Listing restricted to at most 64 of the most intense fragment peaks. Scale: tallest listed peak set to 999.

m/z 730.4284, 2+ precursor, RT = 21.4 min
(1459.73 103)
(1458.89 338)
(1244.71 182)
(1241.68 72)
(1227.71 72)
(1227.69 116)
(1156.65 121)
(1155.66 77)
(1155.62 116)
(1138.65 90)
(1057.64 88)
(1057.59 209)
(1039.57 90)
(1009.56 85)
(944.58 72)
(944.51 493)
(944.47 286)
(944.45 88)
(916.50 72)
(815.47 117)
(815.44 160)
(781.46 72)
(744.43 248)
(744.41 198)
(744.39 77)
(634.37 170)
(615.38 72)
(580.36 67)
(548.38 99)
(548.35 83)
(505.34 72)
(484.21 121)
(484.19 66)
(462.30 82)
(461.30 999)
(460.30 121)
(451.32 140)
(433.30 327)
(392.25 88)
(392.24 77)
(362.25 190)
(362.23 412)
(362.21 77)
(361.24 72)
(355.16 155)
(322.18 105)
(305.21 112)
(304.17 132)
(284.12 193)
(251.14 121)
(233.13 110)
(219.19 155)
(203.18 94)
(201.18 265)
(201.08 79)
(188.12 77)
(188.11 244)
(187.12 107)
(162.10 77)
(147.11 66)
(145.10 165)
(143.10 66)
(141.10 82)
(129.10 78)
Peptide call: [iTRAQ8plex]-SIEFVEK[iTRAQ8plex] [90%]
Elemental formula: C53[13C]14H110N14[15N]2O19
Monoisotopic mass: 1458.8544 Da
Precursor mass error: -8.3 ppm
Backbone bonds with an ion: 6 of 6
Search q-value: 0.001
Protein's organism: Thermococcus eurythermalis
Precursor neutral mass: 1458.842 Da
Fragment matches: y1 +K[iTRAQ8plex] (451.32), y2 +E (580.36), b1 +[iTRAQ8plex]-S (392.25), b2 +I (505.34), b3 +E (634.37), b4 +F (781.46), b6 +VE (1009.56), intact tag (305.21)

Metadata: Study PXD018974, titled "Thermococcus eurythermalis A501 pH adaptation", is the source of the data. Sample organism: Thermococcus eurythermalis. Cells lysed in urea/thiourea/CHAPS buffer, reduced, alkylated and acetone-precipitated; trypsin digest; 8-plex iTRAQ labelling; SCX fractionation into 20 fractions; nano-LC C18 reversed-phase, TripleTOF 5600, IDA positive mode. Recorded for this sample: strain: A501; material: cells; medium: Thermococcales rich medium; time: mid-exponential phase; mixed conditions: pH 4, pH 7 (control), pH 9; genome: CP008887-CP008888. Protease: trypsin. Instrument for these spectra: TripleTOF 5600.